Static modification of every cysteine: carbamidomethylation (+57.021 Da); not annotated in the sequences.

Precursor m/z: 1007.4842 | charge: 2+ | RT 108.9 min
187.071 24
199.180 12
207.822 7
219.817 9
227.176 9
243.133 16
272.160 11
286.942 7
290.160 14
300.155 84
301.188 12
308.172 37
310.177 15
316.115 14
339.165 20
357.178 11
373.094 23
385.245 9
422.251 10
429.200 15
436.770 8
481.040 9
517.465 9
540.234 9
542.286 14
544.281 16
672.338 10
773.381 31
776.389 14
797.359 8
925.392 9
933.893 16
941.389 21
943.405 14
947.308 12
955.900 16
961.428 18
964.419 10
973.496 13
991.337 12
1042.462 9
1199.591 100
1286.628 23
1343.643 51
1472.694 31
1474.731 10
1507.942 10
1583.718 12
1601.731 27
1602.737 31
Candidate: GEIIEEGSPETVTQAYYK
Assignment confidence: 99%
Other candidates: none
PTMs: none; Elemental formula: C89H136N20O33; Monoisotopic mass: 2012.9579 Da; Explained intensity: 61%; Cleavages seen: 12 of 17; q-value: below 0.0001; From protein: ABC transporter (abcT4, O67181); Taxon: Aquifex aeolicus; Order not shown by the fragments: G1-E2, P9-E10, T11-V12, A15-Y16, Y17-K18
Peak assignments:
- b2, 187.071
- int II-CO, 199.180
- int II, 227.176
- int EI, 243.133
- a3, 272.160
- b3, 300.155
- y2, 310.177
- int EEG, 316.115
- int IEEG, 429.200
- b5, 542.286
- y4, 544.281
- y5, 672.338
- y6, 773.381
- b8-H2O, 797.359
- y8, 973.496
- y10, 1199.591
- y11, 1286.628
- y12, 1343.643
- y13, 1472.694
- y14-H2O, 1583.718
- y14, 1601.731
- y14 13C, 1602.737

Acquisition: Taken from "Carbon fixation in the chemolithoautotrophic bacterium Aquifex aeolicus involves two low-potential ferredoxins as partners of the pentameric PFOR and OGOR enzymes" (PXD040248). Sample from Aquifex aeolicus. Proteolysis: trypsin. Spectra were recorded on Q Exactive using HCD fragmentation.